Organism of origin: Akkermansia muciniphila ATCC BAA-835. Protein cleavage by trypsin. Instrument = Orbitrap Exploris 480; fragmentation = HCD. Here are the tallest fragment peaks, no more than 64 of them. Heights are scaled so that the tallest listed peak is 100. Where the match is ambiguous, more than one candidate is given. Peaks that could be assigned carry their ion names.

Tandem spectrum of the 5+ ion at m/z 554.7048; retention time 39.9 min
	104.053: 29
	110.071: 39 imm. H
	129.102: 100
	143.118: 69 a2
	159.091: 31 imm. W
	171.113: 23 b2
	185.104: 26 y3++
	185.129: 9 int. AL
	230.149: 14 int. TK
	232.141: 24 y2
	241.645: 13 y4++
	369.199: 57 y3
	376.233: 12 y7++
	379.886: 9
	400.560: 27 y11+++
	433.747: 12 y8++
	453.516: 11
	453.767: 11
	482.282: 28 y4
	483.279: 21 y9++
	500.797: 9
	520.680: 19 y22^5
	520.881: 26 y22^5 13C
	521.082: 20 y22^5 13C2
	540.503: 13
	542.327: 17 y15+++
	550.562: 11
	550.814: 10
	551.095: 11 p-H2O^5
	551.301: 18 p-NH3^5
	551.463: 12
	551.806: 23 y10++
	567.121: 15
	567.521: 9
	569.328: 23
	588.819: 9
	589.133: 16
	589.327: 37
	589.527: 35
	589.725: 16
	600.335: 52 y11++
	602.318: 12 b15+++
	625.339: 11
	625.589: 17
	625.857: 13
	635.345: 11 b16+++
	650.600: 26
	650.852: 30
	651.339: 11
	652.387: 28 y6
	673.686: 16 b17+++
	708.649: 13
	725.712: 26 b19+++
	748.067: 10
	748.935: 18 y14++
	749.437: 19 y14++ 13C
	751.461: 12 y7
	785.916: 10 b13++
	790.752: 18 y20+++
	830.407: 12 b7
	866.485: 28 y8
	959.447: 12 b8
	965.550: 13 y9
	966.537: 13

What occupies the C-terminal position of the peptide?
Arginine, i.e. R.

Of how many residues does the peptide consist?
24 residues.

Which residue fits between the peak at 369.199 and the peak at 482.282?
Gap of 113.083 observed, consistent with residue mass 113.084 for leucine or isoleucine (L/I).

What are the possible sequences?
AVTKEWDEWKALLPHVDVGLLHGR
Match probability: 99%
Not ruled out: n/a